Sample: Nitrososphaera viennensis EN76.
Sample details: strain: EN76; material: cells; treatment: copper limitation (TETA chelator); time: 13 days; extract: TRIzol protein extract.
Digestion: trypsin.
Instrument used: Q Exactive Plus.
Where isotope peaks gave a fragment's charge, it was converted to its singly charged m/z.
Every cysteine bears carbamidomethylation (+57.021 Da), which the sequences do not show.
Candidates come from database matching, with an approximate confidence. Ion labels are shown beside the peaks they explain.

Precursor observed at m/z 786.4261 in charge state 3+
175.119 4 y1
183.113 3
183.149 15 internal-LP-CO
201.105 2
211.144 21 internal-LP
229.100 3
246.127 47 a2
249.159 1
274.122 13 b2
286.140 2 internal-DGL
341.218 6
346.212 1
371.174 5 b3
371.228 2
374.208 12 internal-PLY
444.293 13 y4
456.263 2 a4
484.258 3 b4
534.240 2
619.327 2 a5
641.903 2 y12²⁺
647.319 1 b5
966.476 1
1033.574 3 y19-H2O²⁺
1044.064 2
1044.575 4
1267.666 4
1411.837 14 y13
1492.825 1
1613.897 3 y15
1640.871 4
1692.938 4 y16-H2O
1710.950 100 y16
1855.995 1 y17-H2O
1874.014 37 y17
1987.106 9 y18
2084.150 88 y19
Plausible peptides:
#1 CLPLYPSDEGKGIIRVDGLVR	probable, 90%
Molecular formula: C104H173N29O31S; Calculated mass: 2356.2573 Da; Precursor error: -0.4 ppm; Backbone bonds with an ion: 9 of 20; Protein's organism: Nitrososphaera viennensis